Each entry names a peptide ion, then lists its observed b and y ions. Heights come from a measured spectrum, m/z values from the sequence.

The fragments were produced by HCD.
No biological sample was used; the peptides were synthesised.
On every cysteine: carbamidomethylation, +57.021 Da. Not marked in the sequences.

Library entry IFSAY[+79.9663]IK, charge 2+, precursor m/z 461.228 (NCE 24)
m=661.2957 i=100 [y(5)+]; m=808.3641 i=30 [y(6)+]; m=261.1598 i=18 [b(2)+]; m=574.2637 i=7 [y(4)+];
m=404.6857 i=4 [y(6)++]; m=503.2265 i=4 [y(3)+]; m=348.1918 i=2 [b(3)+]; m=260.1969 i=1 [y(2)+]

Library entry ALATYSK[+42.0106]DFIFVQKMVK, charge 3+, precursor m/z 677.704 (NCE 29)
m=185.1284 i=100 [b(2)+]; m=879.5121 i=42 [y(7)+]; m=147.1128 i=30 [y(1)+]; m=923.9922 i=30 [y(15)++];
m=756.4182 i=25 [y(12)++]; m=256.1656 i=23 [b(3)+]; m=837.9498 i=21 [y(13)++]; m=888.4737 i=21 [y(14)++];
m=633.3752 i=15 [y(5)+]; m=732.4437 i=14 [y(6)+]; m=992.5961 i=14 [y(8)+]; m=1254.6915 i=14 [y(10)+];
m=1139.6646 i=12 [y(9)+]; m=246.1812 i=8 [y(2)+]; m=505.3167 i=7 [y(4)+]; m=377.2217 i=6 [y(3)+];
m=357.2133 i=5 [b(4)+]; m=570.3359 i=4 [y(9)++]; m=712.9022 i=4 [y(11)++]

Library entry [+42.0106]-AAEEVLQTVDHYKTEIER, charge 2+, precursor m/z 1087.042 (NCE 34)
m=443.1772 i=100 [b(4)+]; m=542.2457 i=55 [b(5)+]; m=314.1347 i=49 [b(3)+]; m=1075.5531 i=41 [y(8)+];
m=1190.5801 i=22 [y(9)+]; m=1390.6962 i=20 [y(11)+]; m=175.1190 i=16 [y(1)+]; m=775.4308 i=16 [y(6)+];
m=185.0921 i=15 [b(2)+]; m=647.3359 i=15 [y(5)+]; m=938.4942 i=15 [y(7)+]; m=1289.6484 i=15 [y(10)+];
m=655.3297 i=14 [b(6)+]; m=1518.7546 i=14 [y(12)+]; m=417.2456 i=11 [y(3)+]; m=816.4230 i=11 [y(13)++];
m=1631.8387 i=11 [y(13)+]; m=304.1616 i=6 [y(2)+]; m=546.2882 i=6 [y(4)+]; m=695.8517 i=6 [y(11)++];
m=759.8810 i=5 [y(12)++]; m=865.9572 i=5 [y(14)++]; m=930.4785 i=4 [y(15)++]; m=1030.5184 i=3 [y(17)++];
m=645.3279 i=2 [y(10)++]; m=994.9998 i=2 [y(16)++]; m=1235.5902 i=2 [b(11)+]; m=1398.6536 i=2 [b(12)+]

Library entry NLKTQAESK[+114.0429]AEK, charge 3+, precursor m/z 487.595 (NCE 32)
m=676.3624 i=100 [y(5)+]; m=617.3253 i=70 [y(10)++]; m=805.4050 i=44 [y(6)+]; m=673.8674 i=36 [y(11)++];
m=876.4421 i=36 [y(7)+]; m=347.1925 i=35 [y(3)+]; m=589.3304 i=30 [y(4)+]; m=147.1128 i=25 [y(1)+];
m=656.3726 i=20 [b(6)+]; m=585.3355 i=16 [b(5)+]; m=228.1343 i=15 [b(2)+]; m=1105.5483 i=14 [y(9)+];
m=276.1554 i=13 [y(2)+]; m=1004.5007 i=9 [y(8)+]; m=785.4152 i=7 [b(7)+]; m=338.6848 i=6 [y(5)++];
m=457.2769 i=6 [b(4)+]; m=293.1714 i=4 [b(5)++]; m=356.2292 i=4 [b(3)+]; m=438.7247 i=4 [y(7)++];
m=553.2778 i=4 [y(9)++]; m=328.6899 i=3 [b(6)++]; m=657.8361 i=3 [b(11)++]; m=872.4472 i=3 [b(8)+];
m=229.1421 i=2 [b(4)++]; m=295.1689 i=2 [y(4)++]; m=403.2061 i=2 [y(6)++]

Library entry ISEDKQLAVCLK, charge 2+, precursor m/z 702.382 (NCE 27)
m=645.8397 i=100 [y(11)++]; m=420.2275 i=45 [y(3)+]; m=831.4757 i=36 [y(7)+]; m=703.4171 i=33 [y(6)+];
m=590.3331 i=32 [y(5)+]; m=602.3237 i=32 [y(10)++]; m=814.4305 i=25 [b(7)+]; m=537.8024 i=22 [y(9)++];
m=984.5360 i=21 [b(9)+]; m=519.2960 i=20 [y(4)+]; m=260.1969 i=18 [y(2)+]; m=1074.5975 i=18 [y(9)+];
m=147.1128 i=17 [y(1)+]; m=701.3464 i=17 [b(6)+]; m=959.5707 i=16 [y(8)+]; m=480.2890 i=14 [y(8)++];
m=885.4677 i=14 [b(8)+]; m=445.1929 i=13 [b(4)+]; m=1203.6401 i=13 [y(10)+]; m=201.1234 i=12 [b(2)+];
m=573.2878 i=11 [b(5)+]; m=1144.5667 i=11 [b(10)+]; m=1290.6722 i=10 [y(11)+]; m=1257.6508 i=7 [b(11)+];
m=572.7870 i=5 [b(10)++]; m=330.1660 i=2 [b(3)+]; m=443.2375 i=2 [b(8)++]; m=492.7717 i=1 [b(9)++]

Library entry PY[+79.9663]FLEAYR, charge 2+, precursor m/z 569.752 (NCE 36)
m=798.4145 i=100 [y(6)+]; m=341.0897 i=84 [b(2)+]; m=1041.4441 i=72 [y(7)+]; m=409.2194 i=41 [y(3)+];
m=651.3461 i=39 [y(5)+]; m=175.1190 i=38 [y(1)+]; m=538.2620 i=36 [y(4)+]; m=488.1581 i=33 [b(3)+];
m=601.2422 i=13 [b(4)+]; m=338.1823 i=11 [y(2)+]; m=730.2848 i=8 [b(5)+]; m=801.3219 i=6 [b(6)+]

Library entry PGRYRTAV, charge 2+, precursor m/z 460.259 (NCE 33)
m=609.3355 i=100 [y(5)+]; m=401.7196 i=92 [b(7)++]; m=315.6772 i=85 [b(5)++]; m=118.0863 i=77 [y(1)+];
m=155.0815 i=62 [b(2)+]; m=189.1234 i=58 [y(2)+]; m=411.7327 i=58 [y(7)++]; m=311.1826 i=54 [b(3)+];
m=366.2010 i=54 [b(6)++]

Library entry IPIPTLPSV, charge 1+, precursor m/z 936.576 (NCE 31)
m=302.1711 i=100 [y(3)+]; m=613.3555 i=88 [y(6)+]; m=522.3286 i=48 [b(5)+]; m=635.4127 i=44 [b(6)+];
m=211.1441 i=33 [b(2)+]; m=415.2551 i=22 [y(4)+]; m=324.2282 i=19 [b(3)+]; m=421.2809 i=7 [b(4)+];
m=726.4396 i=5 [y(7)+]; m=823.4924 i=5 [y(8)+]; m=205.1183 i=3 [y(2)+]; m=819.4974 i=2 [b(8)+];
m=732.4655 i=1 [b(7)+]

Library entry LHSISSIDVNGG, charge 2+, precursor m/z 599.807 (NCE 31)
m=853.4414 i=100 [b(8)+]; m=251.1503 i=37 [b(2)+]; m=247.1037 i=28 [y(3)+]; m=625.3304 i=22 [b(6)+];
m=952.5098 i=22 [b(9)+]; m=738.4145 i=15 [b(7)+]; m=133.0608 i=14 [y(2)+]; m=338.1823 i=14 [b(3)+];
m=451.2664 i=13 [b(4)+]; m=538.2984 i=13 [b(5)+]; m=427.2243 i=12 [b(8)++]; m=562.2908 i=5 [b(11)++];
m=369.7109 i=4 [b(7)++]

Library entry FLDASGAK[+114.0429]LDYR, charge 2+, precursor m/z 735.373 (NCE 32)
m=338.1823 i=100 [y(2)+]; m=1209.5858 i=99 [y(10)+]; m=1023.5218 i=88 [y(8)+]; m=936.4897 i=76 [y(7)+];
m=376.1867 i=51 [b(3)+]; m=1094.5588 i=47 [y(9)+]; m=261.1598 i=30 [b(2)+]; m=808.4312 i=25 [y(5)+];
m=566.2933 i=21 [y(4)+]; m=879.4683 i=20 [y(6)+]; m=453.2092 i=16 [y(3)+]; m=175.1190 i=11 [y(1)+];
m=512.2645 i=11 [y(8)++]; m=605.2966 i=10 [y(10)++]; m=447.2238 i=5 [b(4)+]; m=547.7831 i=5 [y(9)++];
m=1322.6699 i=5 [y(11)+]; m=468.7485 i=4 [y(7)++]; m=661.8386 i=4 [y(11)++]; m=440.2378 i=3 [y(6)++];
m=534.2559 i=3 [b(5)+]; m=1132.5634 i=3 [b(10)+]; m=591.2773 i=2 [b(6)+]; m=904.4523 i=2 [b(8)+]

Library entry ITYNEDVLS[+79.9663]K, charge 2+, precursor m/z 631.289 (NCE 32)
m=215.1390 i=100 [b(2)+]; m=147.1128 i=64 [y(1)+]; m=1047.4395 i=37 [y(8)+]; m=1148.4871 i=27 [y(9)+];
m=884.3761 i=24 [y(7)+]; m=314.1112 i=18 [y(2)+]; m=526.2637 i=14 [y(4)+]; m=641.2906 i=12 [y(5)+];
m=770.3332 i=10 [y(6)+]; m=427.1952 i=7 [y(3)+]

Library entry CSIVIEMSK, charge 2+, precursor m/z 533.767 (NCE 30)
m=706.3804 i=100 [y(6)+]; m=607.3120 i=68 [y(5)+]; m=819.4645 i=63 [y(7)+]; m=248.0699 i=46 [b(2)+];
m=494.2279 i=34 [y(4)+]; m=361.1540 i=31 [b(3)+]; m=365.1853 i=31 [y(3)+]; m=906.4965 i=26 [y(8)+];
m=147.1128 i=23 [y(1)+]; m=234.1448 i=21 [y(2)+]; m=460.2224 i=9 [b(4)+]; m=353.6938 i=1 [y(6)++];
m=702.3491 i=1 [b(6)+]

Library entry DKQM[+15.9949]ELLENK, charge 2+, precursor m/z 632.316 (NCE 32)
m=261.1557 i=100 [y(2)+]; m=244.1292 i=71 [b(2)+]; m=372.1878 i=63 [b(3)+]; m=1003.4765 i=45 [b(8)+];
m=892.4445 i=42 [y(7)+]; m=503.2824 i=39 [y(4)+]; m=1020.5031 i=39 [y(8)+]; m=147.1128 i=37 [y(1)+];
m=390.1983 i=34 [y(3)+]; m=574.8026 i=32 [y(9)++]; m=745.4091 i=26 [y(6)+]; m=874.4339 i=26 [b(7)+];
m=761.3498 i=24 [b(6)+]; m=616.3665 i=21 [y(5)+]; m=648.2657 i=16 [b(5)+]; m=519.2231 i=11 [b(4)+];
m=510.7552 i=5 [y(8)++]

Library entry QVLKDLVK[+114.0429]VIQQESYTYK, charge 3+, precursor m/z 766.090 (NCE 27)
m=1046.4789 i=100 [y(8)+]; m=1159.5630 i=72 [y(9)+]; m=918.4203 i=64 [y(7)+]; m=796.4927 i=37 [b(7)+];
m=790.3618 i=34 [y(6)+]; m=1035.0675 i=34 [y(16)++]; m=1258.6313 i=29 [y(10)+]; m=661.3192 i=24 [y(5)+];
m=569.3531 i=23 [b(9)++]; m=228.1343 i=22 [b(2)+]; m=147.1128 i=19 [y(1)+]; m=750.8883 i=19 [y(11)++];
m=914.4780 i=18 [y(14)++]; m=411.2238 i=16 [y(3)+]; m=310.1761 i=13 [y(2)+]; m=523.7431 i=13 [y(8)++];
m=519.8190 i=12 [b(8)++]; m=978.5255 i=12 [y(15)++]; m=580.2852 i=11 [y(9)++]; m=574.2871 i=10 [y(4)+];
m=1137.6990 i=10 [b(9)+]; m=341.2183 i=9 [b(3)+]; m=625.8952 i=9 [b(10)++]; m=697.4243 i=9 [b(6)+];
m=1038.6306 i=9 [b(8)+]; m=800.4225 i=8 [y(12)++]; m=689.9244 i=7 [b(11)++]; m=584.3402 i=5 [b(5)+];
m=629.8193 i=5 [y(10)++]; m=753.9537 i=4 [b(12)++]; m=1500.7693 i=4 [y(11)+]